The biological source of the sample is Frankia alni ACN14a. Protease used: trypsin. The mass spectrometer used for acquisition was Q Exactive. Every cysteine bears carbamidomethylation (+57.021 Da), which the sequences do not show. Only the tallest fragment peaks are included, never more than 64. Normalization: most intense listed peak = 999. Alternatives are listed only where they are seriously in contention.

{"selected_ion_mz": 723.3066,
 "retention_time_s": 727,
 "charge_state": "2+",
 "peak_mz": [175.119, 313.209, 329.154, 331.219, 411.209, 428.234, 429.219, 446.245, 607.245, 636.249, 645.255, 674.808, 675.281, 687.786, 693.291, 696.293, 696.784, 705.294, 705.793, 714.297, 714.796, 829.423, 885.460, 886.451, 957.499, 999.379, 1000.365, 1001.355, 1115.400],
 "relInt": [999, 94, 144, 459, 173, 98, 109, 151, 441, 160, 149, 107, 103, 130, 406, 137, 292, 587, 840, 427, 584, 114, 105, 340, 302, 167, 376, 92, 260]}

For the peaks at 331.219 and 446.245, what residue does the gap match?
That is a gap of 115.026, so it matches aspartate (D) (residue mass 115.027).

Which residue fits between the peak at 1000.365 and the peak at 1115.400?
The observed gap, 115.035, agrees with the residue mass of aspartate (D), 115.027.

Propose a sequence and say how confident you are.
GRDYDDYDDRR
Estimated confidence: confident, 98%
Lower-ranked matches: none found

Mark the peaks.
175.119 = y1, 313.209 = y2-H2O, 329.154 = b3, 331.219 = y2, 428.234 = y3-H2O, 429.219 = y3-NH3, 446.245 = y3, 607.245 = b5, 636.249 = b10++, 714.297 = precursor-H2O++, 714.796 = precursor-NH3++, 1000.365 = b8, 1115.400 = b9

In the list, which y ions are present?
y1, y2 and y3.

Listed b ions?
b3, b5, b8, b9 and b10.